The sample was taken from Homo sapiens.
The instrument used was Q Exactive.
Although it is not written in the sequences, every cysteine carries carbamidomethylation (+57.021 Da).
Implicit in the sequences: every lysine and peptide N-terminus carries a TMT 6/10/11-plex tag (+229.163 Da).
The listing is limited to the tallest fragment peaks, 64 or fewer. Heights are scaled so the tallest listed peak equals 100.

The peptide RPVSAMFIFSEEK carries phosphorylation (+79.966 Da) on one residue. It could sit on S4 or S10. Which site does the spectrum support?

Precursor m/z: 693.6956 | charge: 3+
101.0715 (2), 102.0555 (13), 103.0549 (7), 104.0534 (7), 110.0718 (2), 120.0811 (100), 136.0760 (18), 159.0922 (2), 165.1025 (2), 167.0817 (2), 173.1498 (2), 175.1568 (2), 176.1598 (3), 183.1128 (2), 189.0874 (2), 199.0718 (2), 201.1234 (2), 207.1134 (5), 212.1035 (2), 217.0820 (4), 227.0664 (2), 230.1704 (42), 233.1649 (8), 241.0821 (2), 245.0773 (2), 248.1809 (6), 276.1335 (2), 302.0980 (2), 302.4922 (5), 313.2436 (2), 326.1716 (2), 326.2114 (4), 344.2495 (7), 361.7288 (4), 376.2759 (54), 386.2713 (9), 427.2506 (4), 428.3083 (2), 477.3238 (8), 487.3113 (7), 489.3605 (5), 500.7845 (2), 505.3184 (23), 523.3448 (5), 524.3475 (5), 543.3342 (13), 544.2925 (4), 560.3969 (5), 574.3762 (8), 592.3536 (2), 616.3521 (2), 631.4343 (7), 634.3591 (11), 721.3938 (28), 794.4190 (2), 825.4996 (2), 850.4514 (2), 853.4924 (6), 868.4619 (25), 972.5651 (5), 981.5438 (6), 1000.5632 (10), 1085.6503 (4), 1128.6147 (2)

The modification sits at S4, so the peptide is RPVS[+79.9663]AMFIFSEEK. Evidence: y4 at 721.3938, y5 at 868.4619 and y6 at 981.5438. Fits S4. Does not fit S10.

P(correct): 0.99
Identified fragments: 102.0555 imm. E; 104.0534 imm. M; 120.0811 imm. F; 189.0874 SE-CO internal; 199.0718 SE-H2O internal; 217.0820 SE internal; 230.1704 cleaved tag; 326.2114 b4-H3PO4++; 361.7288 b5-H3PO4++; 376.2759 y1; 386.2713 b1; 427.2506 b6-H3PO4++; 487.3113 y2-H2O; 500.7845 b7-H3PO4++; 505.3184 y2; 616.3521 y3-H2O; 634.3591 y3; 721.3938 y4; 850.4514 y5-H2O; 853.4924 b6-H3PO4; 868.4619 y5; 981.5438 y6; 1000.5632 b7-H3PO4; 1128.6147 y7